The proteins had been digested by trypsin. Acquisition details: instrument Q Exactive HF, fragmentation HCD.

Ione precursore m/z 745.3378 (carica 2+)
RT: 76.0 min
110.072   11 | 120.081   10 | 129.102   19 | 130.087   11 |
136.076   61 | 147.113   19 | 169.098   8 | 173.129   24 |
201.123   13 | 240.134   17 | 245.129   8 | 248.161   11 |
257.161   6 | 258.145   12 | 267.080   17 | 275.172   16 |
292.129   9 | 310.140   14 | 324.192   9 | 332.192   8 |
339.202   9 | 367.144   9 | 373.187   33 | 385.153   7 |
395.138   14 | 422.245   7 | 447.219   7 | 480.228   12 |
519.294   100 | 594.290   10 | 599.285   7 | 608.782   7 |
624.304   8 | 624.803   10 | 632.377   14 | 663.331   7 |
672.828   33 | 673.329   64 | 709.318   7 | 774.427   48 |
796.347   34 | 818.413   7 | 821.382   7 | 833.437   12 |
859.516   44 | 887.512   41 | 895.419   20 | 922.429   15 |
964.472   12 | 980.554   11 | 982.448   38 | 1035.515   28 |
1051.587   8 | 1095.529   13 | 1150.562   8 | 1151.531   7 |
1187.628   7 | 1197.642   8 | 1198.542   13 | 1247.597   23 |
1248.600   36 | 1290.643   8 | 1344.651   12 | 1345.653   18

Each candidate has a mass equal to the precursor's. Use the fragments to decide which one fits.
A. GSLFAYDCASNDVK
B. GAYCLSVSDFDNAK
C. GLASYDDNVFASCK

B
Looking at matched b and y ions, we get 2 for A, 12 for B and 1 for C.

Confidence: firm, 99%
Matched peaks: 120.081 is immonium F; 129.102 is y1-H2O+; 130.087 is y1-NH3+; 136.076 is immonium Y; 147.113 is y1+; 201.123 is y2-NH3+; 292.129 is b3+; 332.192 is y3+; 367.144 is a4+; 395.138 is b4+; 447.219 is y4+; 594.290 is y5+; 709.318 is y6+; 796.347 is y7+; 895.419 is y8+; 982.448 is y9+; 1095.529 is y10+; 1198.542 is y11+
Probable second peptide in the scan: SRLFVGNLPPDITEEEMRK [z=3] - 774.427 is b7+; 821.382 is y6+; 887.512 is b8+; 922.429 is y7+; 1035.515 is y8+; 1247.597 is y10+; 1344.651 is y11+